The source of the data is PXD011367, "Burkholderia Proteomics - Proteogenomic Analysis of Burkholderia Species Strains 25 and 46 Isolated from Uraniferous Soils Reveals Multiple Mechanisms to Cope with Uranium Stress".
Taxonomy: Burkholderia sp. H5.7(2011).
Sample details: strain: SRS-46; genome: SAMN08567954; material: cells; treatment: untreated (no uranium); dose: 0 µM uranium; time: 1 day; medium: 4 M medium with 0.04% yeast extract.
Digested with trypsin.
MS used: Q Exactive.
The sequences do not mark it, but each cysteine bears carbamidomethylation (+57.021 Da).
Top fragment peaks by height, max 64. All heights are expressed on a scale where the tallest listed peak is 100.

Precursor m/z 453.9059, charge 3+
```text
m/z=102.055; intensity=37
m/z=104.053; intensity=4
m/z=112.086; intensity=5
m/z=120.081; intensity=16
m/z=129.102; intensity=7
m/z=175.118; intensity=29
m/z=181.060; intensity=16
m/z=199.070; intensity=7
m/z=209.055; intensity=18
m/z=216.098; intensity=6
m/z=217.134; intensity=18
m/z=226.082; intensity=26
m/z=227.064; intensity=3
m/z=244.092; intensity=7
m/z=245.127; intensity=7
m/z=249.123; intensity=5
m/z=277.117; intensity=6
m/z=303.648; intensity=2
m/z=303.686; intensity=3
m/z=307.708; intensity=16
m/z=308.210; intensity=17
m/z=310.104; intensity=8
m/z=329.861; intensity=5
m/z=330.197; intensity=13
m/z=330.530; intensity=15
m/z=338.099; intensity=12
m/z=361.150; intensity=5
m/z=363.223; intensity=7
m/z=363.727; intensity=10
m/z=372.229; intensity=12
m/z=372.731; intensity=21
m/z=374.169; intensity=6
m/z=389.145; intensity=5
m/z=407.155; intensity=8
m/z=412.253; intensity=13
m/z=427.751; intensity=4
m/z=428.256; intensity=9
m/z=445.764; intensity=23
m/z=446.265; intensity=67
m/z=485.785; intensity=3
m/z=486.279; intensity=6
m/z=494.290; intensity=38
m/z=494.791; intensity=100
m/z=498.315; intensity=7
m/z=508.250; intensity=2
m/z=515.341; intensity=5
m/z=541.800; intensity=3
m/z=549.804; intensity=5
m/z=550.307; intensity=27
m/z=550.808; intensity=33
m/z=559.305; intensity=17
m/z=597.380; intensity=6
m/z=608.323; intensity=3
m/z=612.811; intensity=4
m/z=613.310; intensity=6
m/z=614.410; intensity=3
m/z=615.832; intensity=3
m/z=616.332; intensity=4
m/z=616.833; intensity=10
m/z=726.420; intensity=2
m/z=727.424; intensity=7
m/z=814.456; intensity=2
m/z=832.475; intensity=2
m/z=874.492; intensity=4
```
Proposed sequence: ENEPFEVAIRR
Chance of being right: 99%
Could also be: none
Molecular formula: C59H94N18O19
Monoisotopic mass: 1358.6943 Da
Precursor error: +1.2 ppm
Bonds covered: 8 of 10
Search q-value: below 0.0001
Precursor neutral mass: 1358.696 Da
Residues the ladder does not order: A8-R10
Annotation:
```text
m/z=102.055; intensity=37; ann=a1
m/z=104.053; intensity=4; ann=?
m/z=112.086; intensity=5; ann=imm(R-NH3)
m/z=120.081; intensity=16; ann=imm(F)
m/z=129.102; intensity=7; ann=?
m/z=175.118; intensity=29; ann=y1
m/z=181.060; intensity=16; ann=?
m/z=199.070; intensity=7; ann=?
m/z=209.055; intensity=18; ann=?
m/z=216.098; intensity=6; ann=a2
m/z=217.134; intensity=18; ann=?
m/z=226.082; intensity=26; ann=b2-H2O
m/z=227.064; intensity=3; ann=b2-NH3
m/z=244.092; intensity=7; ann=b2
m/z=245.127; intensity=7; ann=?
m/z=249.123; intensity=5; ann=?
m/z=277.117; intensity=6; ann=?
m/z=303.648; intensity=2; ann=?
m/z=303.686; intensity=3; ann=?
m/z=307.708; intensity=16; ann=y5++
m/z=308.210; intensity=17; ann=?
m/z=310.104; intensity=8; ann=?
m/z=329.861; intensity=5; ann=y8+++
m/z=330.197; intensity=13; ann=?
m/z=330.530; intensity=15; ann=?
m/z=338.099; intensity=12; ann=?
m/z=361.150; intensity=5; ann=?
m/z=363.223; intensity=7; ann=y6-H2O++
m/z=363.727; intensity=10; ann=?
m/z=372.229; intensity=12; ann=y6++
m/z=372.731; intensity=21; ann=?
m/z=374.169; intensity=6; ann=EPF internal
m/z=389.145; intensity=5; ann=?
m/z=407.155; intensity=8; ann=?
m/z=412.253; intensity=13; ann=?
m/z=427.751; intensity=4; ann=?
m/z=428.256; intensity=9; ann=?
m/z=445.764; intensity=23; ann=y7++
m/z=446.265; intensity=67; ann=?
m/z=485.785; intensity=3; ann=?
m/z=486.279; intensity=6; ann=?
m/z=494.290; intensity=38; ann=y8++
m/z=494.791; intensity=100; ann=?
m/z=498.315; intensity=7; ann=y4-NH3
m/z=508.250; intensity=2; ann=?
m/z=515.341; intensity=5; ann=y4
m/z=541.800; intensity=3; ann=?
m/z=549.804; intensity=5; ann=y9-H2O++
m/z=550.307; intensity=27; ann=?
m/z=550.808; intensity=33; ann=?
m/z=559.305; intensity=17; ann=?
m/z=597.380; intensity=6; ann=y5-NH3
m/z=608.323; intensity=3; ann=?
m/z=612.811; intensity=4; ann=?
m/z=613.310; intensity=6; ann=?
m/z=614.410; intensity=3; ann=y5
m/z=615.832; intensity=3; ann=y10++
m/z=616.332; intensity=4; ann=?
m/z=616.833; intensity=10; ann=?
m/z=726.420; intensity=2; ann=y6-NH3
m/z=727.424; intensity=7; ann=?
m/z=814.456; intensity=2; ann=?
m/z=832.475; intensity=2; ann=?
m/z=874.492; intensity=4; ann=?
```